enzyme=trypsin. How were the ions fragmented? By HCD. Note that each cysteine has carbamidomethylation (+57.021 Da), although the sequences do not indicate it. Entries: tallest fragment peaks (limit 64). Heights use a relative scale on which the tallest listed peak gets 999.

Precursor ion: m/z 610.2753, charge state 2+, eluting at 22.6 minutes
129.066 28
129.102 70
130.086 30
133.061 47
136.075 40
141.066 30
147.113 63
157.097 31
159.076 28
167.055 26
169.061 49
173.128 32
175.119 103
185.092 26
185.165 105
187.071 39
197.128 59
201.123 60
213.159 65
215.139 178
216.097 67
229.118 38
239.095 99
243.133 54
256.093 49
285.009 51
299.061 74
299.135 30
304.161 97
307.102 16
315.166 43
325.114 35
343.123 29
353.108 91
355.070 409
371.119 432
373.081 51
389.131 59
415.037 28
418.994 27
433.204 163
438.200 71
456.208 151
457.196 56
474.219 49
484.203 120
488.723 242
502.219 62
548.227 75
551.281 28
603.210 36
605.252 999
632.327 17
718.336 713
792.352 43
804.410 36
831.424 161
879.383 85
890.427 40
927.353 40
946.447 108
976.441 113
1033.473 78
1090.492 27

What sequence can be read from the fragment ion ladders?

In neutral form, the 2+ precursor at m/z 610.2753 has a mass of 1218.536 Da.

Take water plus a proton (19.018) as the start and read the y series from the C-terminus:
y1 175.119: +156.101 = R
y2 304.161: +129.042 = E
y3 433.204: +129.043 = E
y4 548.227: +115.023 = D
y5 605.252: +57.025 = G
y6 718.336: +113.084 = L/I
y7 831.424: +113.088 = L/I
y8 946.447: +115.023 = D
y9 1033.473: +87.026 = S
y10 1090.492: +57.019 = G
Going from the last y ion to the whole peptide (MH+): 129.05 = E

b ladder (N-terminus first), start = proton (1.007):
b 187.071: +186.064 = maybe W, or A + D, or E + G; order not shown
b 389.131: +202.060 = maybe A + M, or D + S; order not shown
b 502.219: +113.088 = L/I

Peptide matched to the spectrum: EGSDLLGDEER, computed mass 1218.536 Da. The ladders do not distinguish L from I.

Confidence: 0.99
Peak annotations: 605.252 = y5+; 718.336 = y6+; 371.119 = b4-H2O+; 433.204 = y3+; 831.424 = y7+; 484.203 = b5-H2O+; 946.447 = y8+; 175.119 = y1+; 304.161 = y2+; 1033.473 = y9+; 548.227 = y4+; 502.219 = b5+; 201.123 = internal DL-CO; 389.131 = b4+; 169.061 = b2-H2O+; 256.093 = b3-H2O+; 474.219 = a5+; 187.071 = b2+; 229.118 = internal DL; 159.076 = a2+; 1090.492 = y10+